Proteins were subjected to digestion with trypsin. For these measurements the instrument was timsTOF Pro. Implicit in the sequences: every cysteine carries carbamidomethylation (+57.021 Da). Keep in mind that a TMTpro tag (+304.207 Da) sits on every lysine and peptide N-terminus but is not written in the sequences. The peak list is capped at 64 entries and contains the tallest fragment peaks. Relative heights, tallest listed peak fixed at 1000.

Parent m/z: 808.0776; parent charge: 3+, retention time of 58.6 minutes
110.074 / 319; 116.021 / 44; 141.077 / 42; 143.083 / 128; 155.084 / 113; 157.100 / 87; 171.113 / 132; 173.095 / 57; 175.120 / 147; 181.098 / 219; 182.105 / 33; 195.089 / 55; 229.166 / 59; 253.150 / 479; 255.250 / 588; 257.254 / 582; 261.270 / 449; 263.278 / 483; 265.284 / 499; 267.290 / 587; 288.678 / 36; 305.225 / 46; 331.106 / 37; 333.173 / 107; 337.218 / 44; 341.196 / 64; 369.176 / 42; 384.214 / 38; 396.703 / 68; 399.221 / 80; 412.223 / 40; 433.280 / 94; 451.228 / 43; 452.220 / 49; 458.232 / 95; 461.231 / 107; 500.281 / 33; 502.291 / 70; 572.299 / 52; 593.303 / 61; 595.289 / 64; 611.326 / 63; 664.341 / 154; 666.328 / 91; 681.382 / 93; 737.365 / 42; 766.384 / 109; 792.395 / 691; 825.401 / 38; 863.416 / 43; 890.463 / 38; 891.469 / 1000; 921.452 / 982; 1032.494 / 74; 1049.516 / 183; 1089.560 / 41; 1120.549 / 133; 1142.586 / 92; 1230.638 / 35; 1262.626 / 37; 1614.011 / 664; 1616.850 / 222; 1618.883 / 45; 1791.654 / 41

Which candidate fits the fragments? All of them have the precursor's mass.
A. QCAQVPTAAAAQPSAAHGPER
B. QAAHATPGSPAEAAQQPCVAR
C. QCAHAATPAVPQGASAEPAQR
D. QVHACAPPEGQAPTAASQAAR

Answer: A
Compare the matched b and y ions: 17 for A, 2 for B, 4 for C and 2 for D.

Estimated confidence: 0.99
Annotated peaks: 110.074 [imm H] | 143.083 [internal-AA] | 175.120 [y1] | 195.089 [internal-HG] | 433.280 [b1] | 452.220 [y9-H2O²⁺] | 458.232 [y4] | 461.231 [y9²⁺] | 593.303 [b2] | 595.289 [y5] | 664.341 [b3] | 666.328 [y6] | 737.365 [y7] | 766.384 [y16²⁺] | 792.395 [b4] | 891.469 [b5] | 921.452 [y9] | 1032.494 [y10-NH3] | 1049.516 [y10] | 1089.560 [b7] | 1120.549 [y11] | 1142.586 [b8-H2O] | 1262.626 [y13]